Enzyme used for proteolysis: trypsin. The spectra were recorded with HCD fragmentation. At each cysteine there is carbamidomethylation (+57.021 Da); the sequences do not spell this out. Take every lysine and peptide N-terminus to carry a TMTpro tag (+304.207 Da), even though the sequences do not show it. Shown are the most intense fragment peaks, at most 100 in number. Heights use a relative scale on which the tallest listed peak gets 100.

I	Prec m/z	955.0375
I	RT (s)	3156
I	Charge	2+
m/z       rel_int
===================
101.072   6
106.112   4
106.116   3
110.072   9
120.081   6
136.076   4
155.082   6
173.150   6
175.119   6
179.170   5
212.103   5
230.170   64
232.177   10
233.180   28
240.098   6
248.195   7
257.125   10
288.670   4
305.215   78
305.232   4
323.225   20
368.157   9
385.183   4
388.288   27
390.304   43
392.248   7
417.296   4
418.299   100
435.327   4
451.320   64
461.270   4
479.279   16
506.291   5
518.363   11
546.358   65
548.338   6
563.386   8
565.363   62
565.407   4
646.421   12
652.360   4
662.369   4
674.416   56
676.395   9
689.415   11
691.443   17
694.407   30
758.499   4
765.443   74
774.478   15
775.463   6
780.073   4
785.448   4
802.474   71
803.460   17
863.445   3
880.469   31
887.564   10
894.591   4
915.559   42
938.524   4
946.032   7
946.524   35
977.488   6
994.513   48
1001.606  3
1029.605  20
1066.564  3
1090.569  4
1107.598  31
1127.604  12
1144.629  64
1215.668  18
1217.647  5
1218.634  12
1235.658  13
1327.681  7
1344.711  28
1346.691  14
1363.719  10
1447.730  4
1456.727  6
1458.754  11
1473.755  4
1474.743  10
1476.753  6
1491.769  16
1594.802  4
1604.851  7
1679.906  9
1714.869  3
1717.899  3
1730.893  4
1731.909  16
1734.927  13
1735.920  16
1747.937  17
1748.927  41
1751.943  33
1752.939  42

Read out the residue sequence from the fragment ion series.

Since the precursor at m/z 955.0375 has charge 2+, its neutral mass is 1908.060 Da.

The y-ion series, read from the C-terminus, with a start of 19.018 (water plus a proton):
y1 451.320: +432.302 = K(+304.21)
y2 565.363: +114.043 = N
y3 694.407: +129.044 = E
y4 765.443: +71.036 = A
y5 880.469: +115.026 = D
y6 994.513: +114.044 = N
y7 1107.598: +113.085 = L/I
y8 1235.658: +128.060 = Q
y9 1363.719: +128.061 = Q
y10 1491.769: +128.050 = Q
From the last y ion up to MH+: 417.30 = L/I with the terminal +304.21

b ladder, read from the N-terminal end, beginning with a proton (1.007):
b1 418.299: +417.292 = L/I with the terminal +304.21
b2 546.358: +128.059 = Q
b3 674.416: +128.058 = Q
b4 802.474: +128.058 = Q
b5 915.559: +113.085 = L/I
b6 1029.605: +114.046 = N
b7 1144.629: +115.024 = D
b8 1215.668: +71.039 = A
b9 1344.711: +129.043 = E
b10 1458.754: +114.043 = N
Interval from the last b ion to the full peptide (MH+ less H2O): 432.30 = K(+304.21)

The matched sequence, LQQQLNDAENK, has a theoretical mass of 1908.056 Da. Telling L from I takes more than these masses.

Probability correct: 99%
Interpreted peaks: 451.320: y1, 565.363: y2, 694.407: y3, 765.443: y4, 880.469: y5, 994.513: y6, 1107.598: y7, 1235.658: y8, 1363.719: y9, 1491.769: y10, 418.299: b1, 546.358: b2, 674.416: b3, 802.474: b4, 915.559: b5, 1029.605: b6, 1144.629: b7, 1215.668: b8, 1344.711: b9, 1458.754: b10, 548.338: y2-NH3, 676.395: y3-H2O, 863.445: y5-NH3, 977.488: y6-NH3, 1090.569: y7-NH3, 1217.647: y8-H2O, 1218.634: y8-NH3, 1346.691: y9-NH3, 1473.755: y10-H2O, 1474.743: y10-NH3, 785.448: b4-NH3, 1127.604: b7-NH3, 1327.681: b9-NH3, 390.304: a1, 518.363: a2, 646.421: a3, 774.478: a4, 887.564: a5, 1001.606: a6, 946.032: parent-H2O++, 946.524: parent-NH3++, 257.125: internal QQ, 385.183: internal QQQ, 101.072: Imm-Q, 305.215: intact tag